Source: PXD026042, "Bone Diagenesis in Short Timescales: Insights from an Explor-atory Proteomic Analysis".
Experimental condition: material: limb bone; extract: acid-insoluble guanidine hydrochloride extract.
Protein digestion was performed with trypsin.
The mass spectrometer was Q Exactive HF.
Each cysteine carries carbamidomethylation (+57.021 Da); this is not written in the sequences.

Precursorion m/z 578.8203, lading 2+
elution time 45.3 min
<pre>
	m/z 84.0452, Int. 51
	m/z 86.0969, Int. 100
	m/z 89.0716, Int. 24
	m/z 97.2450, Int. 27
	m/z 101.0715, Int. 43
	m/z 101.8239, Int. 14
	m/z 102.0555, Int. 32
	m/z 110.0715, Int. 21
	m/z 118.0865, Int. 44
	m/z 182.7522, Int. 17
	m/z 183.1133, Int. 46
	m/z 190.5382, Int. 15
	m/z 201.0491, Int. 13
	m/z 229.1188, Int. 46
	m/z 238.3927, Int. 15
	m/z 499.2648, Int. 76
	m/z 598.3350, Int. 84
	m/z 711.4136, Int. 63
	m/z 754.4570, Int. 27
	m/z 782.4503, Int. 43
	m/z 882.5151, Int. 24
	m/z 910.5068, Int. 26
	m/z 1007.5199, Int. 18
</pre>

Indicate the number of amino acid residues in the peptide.
Length: 10 residues.

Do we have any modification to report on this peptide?
No, none to report.

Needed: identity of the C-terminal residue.
V, that is, valine.

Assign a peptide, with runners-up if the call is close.
1. NRLDVLAQEV	99%

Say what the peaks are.
84.0452 E-H2O immonium, 86.0969 L/I immonium, 101.0715 Q immonium, 102.0555 E immonium, 118.0865 y1, 229.1188 y2-H2O, 499.2648 b4, 598.3350 b5, 711.4136 b6, 754.4570 a7, 782.4503 b7, 882.5151 a8, 910.5068 b8

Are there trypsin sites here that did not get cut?
Missed cleavages: 1; C-terminal to R2.

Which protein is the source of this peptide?
Ribosomal RNA-processing protein 42 (Exosc7, A0ABK0M8G9, Rattus norvegicus), residues 288 to 297; number of other genes with the same peptide: 1.

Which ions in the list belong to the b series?
b4, b5, b6, b7 and b8.

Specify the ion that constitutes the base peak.
The peak at m/z 86.0969 is assigned to L/I immonium, which represents the immonium ion of leucine or isoleucine.